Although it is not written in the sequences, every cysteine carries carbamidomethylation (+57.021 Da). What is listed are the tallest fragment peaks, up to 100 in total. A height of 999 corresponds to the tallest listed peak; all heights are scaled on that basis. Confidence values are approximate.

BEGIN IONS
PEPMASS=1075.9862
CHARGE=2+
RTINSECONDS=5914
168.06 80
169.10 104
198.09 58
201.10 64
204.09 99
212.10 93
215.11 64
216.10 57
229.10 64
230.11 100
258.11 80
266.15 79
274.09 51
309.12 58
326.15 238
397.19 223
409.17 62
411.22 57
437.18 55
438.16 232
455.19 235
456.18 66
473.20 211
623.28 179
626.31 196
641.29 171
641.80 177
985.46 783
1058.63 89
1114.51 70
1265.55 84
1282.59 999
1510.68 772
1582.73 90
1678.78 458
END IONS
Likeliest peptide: GGTQEPAPMPAEPFDNTTYK
Estimated probability: 0.90
Elemental formula: C94H139N23O33S; Calculated mass: 2149.9626 Da; Share of listed intensity explained: 86%; Bonds covered: 8 of 19; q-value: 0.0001; Measured neutral mass: 2149.958 Da; Residues the ladder does not order: G1-T3, Q4-E5, P6-A7, P8-M9, P10-A11, P13-D15, N16-T17, T18-K20
Labelled peaks: 1282.59 (y11) | 985.46 (y8) | 1510.68 (y13) | 1678.78 (y15) | 326.15 (b4-H2O) | 455.19 (b5-H2O) | 397.19 (int PAPM) | 473.20 (b5) | 626.31 (y5) | 623.28 (b7-H2O) | 641.80 (y11²⁺) | 641.29 (b7) | 169.10 (int PA) | 230.11 (int TQ) | 212.10 (int TQ-H2O) | 1265.55 (y11-NH3) | 258.11 (int QE) | 266.15 (int PAP) | 1114.51 (y9) | 456.18 (b5-NH3) | 201.10 (int PM-CO) | 229.10 (int PM) | 198.09 (b3-H2O) | 411.22 (y3) | 216.10 (b3)

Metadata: The study's record names Macaca mulatta and Rattus norvegicus. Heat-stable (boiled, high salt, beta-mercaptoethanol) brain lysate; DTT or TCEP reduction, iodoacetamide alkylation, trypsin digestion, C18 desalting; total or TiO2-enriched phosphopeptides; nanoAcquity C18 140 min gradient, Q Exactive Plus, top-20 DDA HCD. Digested with trypsin.